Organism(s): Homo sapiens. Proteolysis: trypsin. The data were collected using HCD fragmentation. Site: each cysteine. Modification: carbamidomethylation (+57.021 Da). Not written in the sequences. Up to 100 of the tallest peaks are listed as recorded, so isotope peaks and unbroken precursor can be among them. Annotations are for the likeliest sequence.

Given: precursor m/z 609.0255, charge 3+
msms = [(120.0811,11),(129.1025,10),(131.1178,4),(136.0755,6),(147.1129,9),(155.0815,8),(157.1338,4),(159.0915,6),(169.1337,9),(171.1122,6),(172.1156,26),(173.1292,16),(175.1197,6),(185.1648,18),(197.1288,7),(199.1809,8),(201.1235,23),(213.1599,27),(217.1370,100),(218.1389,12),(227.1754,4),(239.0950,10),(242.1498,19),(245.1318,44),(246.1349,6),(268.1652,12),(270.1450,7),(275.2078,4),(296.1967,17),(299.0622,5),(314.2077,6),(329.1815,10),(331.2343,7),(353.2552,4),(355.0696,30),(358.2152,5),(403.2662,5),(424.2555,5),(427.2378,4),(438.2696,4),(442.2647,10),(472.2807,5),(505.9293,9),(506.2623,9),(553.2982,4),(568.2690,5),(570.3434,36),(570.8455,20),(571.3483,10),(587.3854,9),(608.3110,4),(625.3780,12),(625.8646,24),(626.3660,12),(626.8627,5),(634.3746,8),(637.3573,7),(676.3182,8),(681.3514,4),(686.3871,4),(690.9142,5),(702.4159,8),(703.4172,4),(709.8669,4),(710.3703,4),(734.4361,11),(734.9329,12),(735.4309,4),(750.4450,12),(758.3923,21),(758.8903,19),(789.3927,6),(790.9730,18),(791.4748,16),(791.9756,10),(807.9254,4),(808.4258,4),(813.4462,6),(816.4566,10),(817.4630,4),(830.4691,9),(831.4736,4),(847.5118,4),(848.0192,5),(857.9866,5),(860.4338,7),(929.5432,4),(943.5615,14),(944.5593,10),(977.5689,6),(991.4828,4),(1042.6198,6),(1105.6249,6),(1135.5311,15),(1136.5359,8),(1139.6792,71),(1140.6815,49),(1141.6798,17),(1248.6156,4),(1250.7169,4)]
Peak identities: 129.1025 (y1-H2O), 147.1129 (y1), 169.1337 (int PV-CO), 173.1292 (int LS-CO), 185.1648 (int VL-CO), 197.1288 (int PV), 199.1809 (int LL-CO), 201.1235 (int LS), 213.1599 (int VL), 217.1370 (a2), 218.1389 (a2 iso1), 227.1754 (int LL), 242.1498 (int LQ), 245.1318 (b2), 246.1349 (b2 iso1), 275.2078 (y2), 296.1967 (int LLS-H2O), 314.2077 (int LLS), 329.1815 (int SLQ), 358.2152 (b3), 403.2662 (y3), 427.2378 (b4-H2O), 438.2696 (int LQPV), 442.2647 (int LSLQ), 472.2807 (y8^2), 553.2982 (int PVLQD), 570.3434 (y10^2), 570.8455 (y10^2 iso1), 571.3483 (y10^2 iso2), 587.3854 (y5), 625.8646 (y11-NH3^2), 626.3660 (y11-NH3^2 iso1), 626.8627 (y11-NH3^2 iso2), 634.3746 (y11^2), 686.3871 (b6), 690.9142 (y12^2), 702.4159 (y6), 703.4172 (y6 iso1), 734.4361 (y13^2), 734.9329 (y13^2 iso1), 735.4309 (y13^2 iso2), 790.9730 (y14^2), 791.4748 (y14^2 iso1), 791.9756 (y14^2 iso2), 813.4462 (y7-NH3), 830.4691 (y7), 831.4736 (y7 iso1), 847.5118 (y15^2), 848.0192 (y15^2 iso1), 943.5615 (y8), 944.5593 (y8 iso1), 1042.6198 (y9), 1139.6792 (y10), 1140.6815 (y10 iso1), 1141.6798 (y10 iso2), 1250.7169 (y11-NH3)
Best match: MLLSLQPVLQDAIQKK - 99%
Modifications: none
Theoretical neutral mass: 1824.0543 Da
Observed mass: 1824.055 Da
Stretches of unproven order: A12-I13